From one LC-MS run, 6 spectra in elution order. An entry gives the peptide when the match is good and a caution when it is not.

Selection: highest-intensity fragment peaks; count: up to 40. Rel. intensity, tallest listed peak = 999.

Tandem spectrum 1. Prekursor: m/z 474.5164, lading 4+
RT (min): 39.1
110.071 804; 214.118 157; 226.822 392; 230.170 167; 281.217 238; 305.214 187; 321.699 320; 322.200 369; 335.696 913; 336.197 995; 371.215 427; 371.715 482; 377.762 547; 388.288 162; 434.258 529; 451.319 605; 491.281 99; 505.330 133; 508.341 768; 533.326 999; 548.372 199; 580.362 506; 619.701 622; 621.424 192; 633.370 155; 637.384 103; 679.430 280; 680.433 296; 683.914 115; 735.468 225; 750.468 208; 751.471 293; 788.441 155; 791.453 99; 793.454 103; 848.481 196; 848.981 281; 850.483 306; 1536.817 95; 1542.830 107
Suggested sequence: no confident match

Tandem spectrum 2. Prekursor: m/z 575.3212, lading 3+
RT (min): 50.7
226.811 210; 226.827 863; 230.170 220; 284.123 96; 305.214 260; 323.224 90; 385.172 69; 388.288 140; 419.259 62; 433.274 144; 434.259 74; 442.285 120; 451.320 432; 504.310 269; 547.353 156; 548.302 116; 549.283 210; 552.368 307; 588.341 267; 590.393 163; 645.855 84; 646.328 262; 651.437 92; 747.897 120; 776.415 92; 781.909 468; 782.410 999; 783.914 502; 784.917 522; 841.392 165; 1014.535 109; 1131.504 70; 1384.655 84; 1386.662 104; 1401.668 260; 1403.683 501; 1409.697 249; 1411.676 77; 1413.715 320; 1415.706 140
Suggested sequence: [+304.2071]-EDYEYIRK[+304.2071]
Conf.: 0.70
Ion assignments:
| m/z | ion |
|---|---|
| 305.21 | whole tag |
| 434.26 | b1 |
| 442.29 | y4(2+) |
| 451.32 | y1 |
| 549.28 | b2 |
| 588.34 | y6(2+) |
| 590.39 | y2-17 |
| 645.86 | y7(2+) |
| 841.39 | b4 |

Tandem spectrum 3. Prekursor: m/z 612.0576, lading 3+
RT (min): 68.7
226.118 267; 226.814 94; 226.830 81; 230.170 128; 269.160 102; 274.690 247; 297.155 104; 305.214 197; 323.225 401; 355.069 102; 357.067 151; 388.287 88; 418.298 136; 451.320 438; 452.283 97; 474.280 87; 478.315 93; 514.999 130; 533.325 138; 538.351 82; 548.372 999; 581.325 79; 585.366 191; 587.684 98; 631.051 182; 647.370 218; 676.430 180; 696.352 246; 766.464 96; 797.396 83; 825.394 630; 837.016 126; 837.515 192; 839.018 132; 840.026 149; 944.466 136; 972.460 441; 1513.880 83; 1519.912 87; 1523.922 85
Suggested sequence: [+304.2071]-K[+304.2071]FAISIDK[+304.2071]
Conf.: 0.55
Ion assignments:
| m/z | ion |
|---|---|
| 305.21 | whole tag |
| 451.32 | y1 |
| 478.32 | b3(2+) |
| 766.46 | y4 |

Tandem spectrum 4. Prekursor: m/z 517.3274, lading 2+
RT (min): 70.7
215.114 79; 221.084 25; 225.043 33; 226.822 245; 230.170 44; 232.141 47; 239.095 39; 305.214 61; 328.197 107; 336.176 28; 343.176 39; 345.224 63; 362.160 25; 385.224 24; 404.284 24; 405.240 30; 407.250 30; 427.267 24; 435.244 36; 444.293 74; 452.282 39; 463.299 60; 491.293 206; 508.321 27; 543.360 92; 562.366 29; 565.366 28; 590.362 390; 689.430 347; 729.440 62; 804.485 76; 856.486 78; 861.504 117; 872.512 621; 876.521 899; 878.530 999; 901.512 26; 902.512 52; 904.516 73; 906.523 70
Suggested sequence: unidentified

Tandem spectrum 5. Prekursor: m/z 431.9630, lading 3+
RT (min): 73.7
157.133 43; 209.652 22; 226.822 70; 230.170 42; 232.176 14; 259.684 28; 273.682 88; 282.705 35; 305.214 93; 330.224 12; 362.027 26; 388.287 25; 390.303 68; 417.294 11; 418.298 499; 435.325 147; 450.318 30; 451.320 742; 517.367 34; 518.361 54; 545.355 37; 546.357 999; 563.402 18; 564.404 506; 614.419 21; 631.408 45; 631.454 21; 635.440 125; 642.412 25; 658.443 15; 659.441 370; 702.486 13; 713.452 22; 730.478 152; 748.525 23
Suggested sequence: [+304.2071]-LGAIAIK[+304.2071]
Conf.: 0.85
Cleavages seen: 5 of 6
Residues the ladder does not order: G2-A3
Ion assignments:
| m/z | ion |
|---|---|
| 282.71 | y2(2+) |
| 305.21 | whole tag |
| 390.30 | a1 |
| 418.30 | b1 |
| 451.32 | y1 |
| 518.36 | a3 |
| 546.36 | b3 |
| 564.40 | y2 |
| 635.44 | y3 |
| 659.44 | b4 |
| 702.49 | a5 |
| 730.48 | b5 |
| 748.53 | y4 |

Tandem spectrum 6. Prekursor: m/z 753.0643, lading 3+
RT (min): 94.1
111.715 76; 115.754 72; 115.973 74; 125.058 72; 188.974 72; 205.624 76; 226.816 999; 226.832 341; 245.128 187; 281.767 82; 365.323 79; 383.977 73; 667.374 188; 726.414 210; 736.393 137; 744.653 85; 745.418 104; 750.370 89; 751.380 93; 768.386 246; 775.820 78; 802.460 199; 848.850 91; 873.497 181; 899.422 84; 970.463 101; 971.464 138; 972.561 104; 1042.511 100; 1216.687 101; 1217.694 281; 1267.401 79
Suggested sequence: [+304.2071]-MSGTSMAAPFVAGMAALALR
Conf.: 0.90
Cleavages seen: 7 of 19
Organism: Bdellovibrio bacteriovorus
Residues the ladder does not order: M1-S5, P9-F10, G13-R20
Ion assignments:
| m/z | ion |
|---|---|
| 750.37 | b5-18 |
| 768.39 | b5 |
| 802.46 | y8 |
| 873.50 | y9 |
| 899.42 | b6 |
| 970.46 | b7 |
| 972.56 | y10 |
| 1216.69 | y12 |

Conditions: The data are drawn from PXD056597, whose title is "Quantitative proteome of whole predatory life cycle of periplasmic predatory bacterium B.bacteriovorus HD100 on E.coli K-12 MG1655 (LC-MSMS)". The sample was prepared from Bdellovibrio bacteriovorus HD100. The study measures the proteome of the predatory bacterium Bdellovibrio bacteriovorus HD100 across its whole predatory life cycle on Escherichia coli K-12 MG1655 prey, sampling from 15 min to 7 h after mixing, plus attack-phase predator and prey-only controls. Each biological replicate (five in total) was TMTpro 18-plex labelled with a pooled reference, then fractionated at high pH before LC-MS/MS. Sample details: strain: HD100 and K-12 MG1655; material: cell pellet; genotype: wild type; medium: Ca/HEPES buffer. Enzymatic digestion was performed using trypsin. MS used: Orbitrap Fusion Lumos.